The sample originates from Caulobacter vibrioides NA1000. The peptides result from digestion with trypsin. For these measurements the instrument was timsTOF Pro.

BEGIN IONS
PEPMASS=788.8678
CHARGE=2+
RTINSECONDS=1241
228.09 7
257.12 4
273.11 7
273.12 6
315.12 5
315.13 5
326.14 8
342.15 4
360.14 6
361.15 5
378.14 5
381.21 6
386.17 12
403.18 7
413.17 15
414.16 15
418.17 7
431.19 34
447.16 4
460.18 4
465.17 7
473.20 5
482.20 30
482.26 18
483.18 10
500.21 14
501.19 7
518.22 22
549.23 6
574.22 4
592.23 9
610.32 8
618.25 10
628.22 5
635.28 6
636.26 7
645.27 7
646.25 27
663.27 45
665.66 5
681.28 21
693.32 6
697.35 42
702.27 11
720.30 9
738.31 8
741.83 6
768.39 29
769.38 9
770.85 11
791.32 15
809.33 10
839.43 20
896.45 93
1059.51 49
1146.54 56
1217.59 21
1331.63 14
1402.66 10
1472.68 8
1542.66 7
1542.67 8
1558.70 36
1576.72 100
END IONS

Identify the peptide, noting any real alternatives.
SSANASYGAASQTSFK, almost certain, 99%

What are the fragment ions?
381.21 -> y3, 482.26 -> y4, 610.32 -> y5, 697.35 -> y6, 768.39 -> y7, 839.43 -> y8, 896.45 -> y9, 1059.51 -> y10, 1146.54 -> y11, 1217.59 -> y12, 1331.63 -> y13, 1402.66 -> y14, 431.19 -> b5, 518.22 -> b6, 681.28 -> b7, 738.31 -> b8, 809.33 -> b9, 693.32 -> y14-17^2, 1472.68 -> y15-17, 228.09 -> b3-18, 342.15 -> b4-18, 413.17 -> b5-18, 414.16 -> b5-17, 500.21 -> b6-18, 501.19 -> b6-17, 663.27 -> b7-18, 720.30 -> b8-18, 791.32 -> b9-18, 1576.72 -> parent, 257.12 -> int ANA

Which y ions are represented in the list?
y3, y4, y5, y6, y7, y8, y9, y10, y11, y12, y13 and y14.

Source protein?
TonB-dependent outer membrane receptor (CCNA_01738, A0A0H3C848), residues 360 to 375.

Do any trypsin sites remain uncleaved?
None.

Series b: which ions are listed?
b5, b6, b7, b8 and b9.